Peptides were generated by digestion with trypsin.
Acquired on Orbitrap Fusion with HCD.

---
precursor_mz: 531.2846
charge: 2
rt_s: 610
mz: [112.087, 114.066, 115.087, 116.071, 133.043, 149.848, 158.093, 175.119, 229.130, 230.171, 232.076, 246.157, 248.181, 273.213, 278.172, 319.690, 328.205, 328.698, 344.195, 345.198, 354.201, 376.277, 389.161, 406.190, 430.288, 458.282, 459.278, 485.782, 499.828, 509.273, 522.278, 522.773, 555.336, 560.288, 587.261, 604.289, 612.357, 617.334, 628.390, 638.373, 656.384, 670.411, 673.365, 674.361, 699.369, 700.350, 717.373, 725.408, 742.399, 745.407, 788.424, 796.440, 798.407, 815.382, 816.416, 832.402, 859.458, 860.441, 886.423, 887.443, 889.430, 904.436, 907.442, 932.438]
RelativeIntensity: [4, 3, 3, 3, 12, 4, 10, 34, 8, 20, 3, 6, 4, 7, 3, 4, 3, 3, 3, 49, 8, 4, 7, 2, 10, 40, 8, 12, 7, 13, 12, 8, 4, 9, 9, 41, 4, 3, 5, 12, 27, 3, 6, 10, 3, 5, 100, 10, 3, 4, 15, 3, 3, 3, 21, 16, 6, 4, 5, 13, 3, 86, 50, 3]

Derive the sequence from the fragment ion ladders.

The precursor appears at m/z 531.2846 with charge 2+; its neutral mass is 1060.555 Da.

y ions, from the C-terminus, starting at water plus a proton (19.018):
y1 175.119: +156.101 = R
y2 246.157: +71.038 = A
y3 406.190: +160.033 = C(+57.02)
y5 604.289: +198.099 = possibly P + T (order not shown)
y6 717.373: +113.084 = L/I
Difference between MH+ and the last y ion: 344.19 = D with the terminal +229.16

Take a proton (1.007) as the start and read the b series from the N-terminus:
b1 345.198: +344.191 = D with the terminal +229.16
b2 458.282: +113.084 = L/I
b3 555.336: +97.054 = P
b4 656.384: +101.048 = T
b5 816.416: +160.032 = C(+57.02)
MH+ less water exceeds the last b ion by 227.14, corresponding to possibly A + R, or L/I + N, or Q + V (order not shown)

For the matched peptide, [TMT6plex]-DLPTC[Carbamidomethyl]AR, the calculated mass is 1060.554 Da. The steps do not tell L from I, so the letters chosen there are not shown by the ladders.

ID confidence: confident
Assigned peaks: 112.087 R-NH3 immonium; 133.043 C(cam) immonium; 158.093 y1-NH3; 175.119 y1; 229.130 y2-NH3; 230.171 cleaved tag; 232.076 internal C[Carbamidomethyl]A; 246.157 y2; 345.198 b1; 389.161 y3-NH3; 406.190 y3; 430.288 a2; 458.282 b2; 522.278 prec-H2O++; 522.773 prec-NH3++; 555.336 b3; 587.261 y5-NH3; 604.289 y5; 628.390 a4; 638.373 b4-H2O; 656.384 b4; 699.369 y6-H2O; 700.350 y6-NH3; 717.373 y6; 788.424 a5; 798.407 b5-H2O; 816.416 b5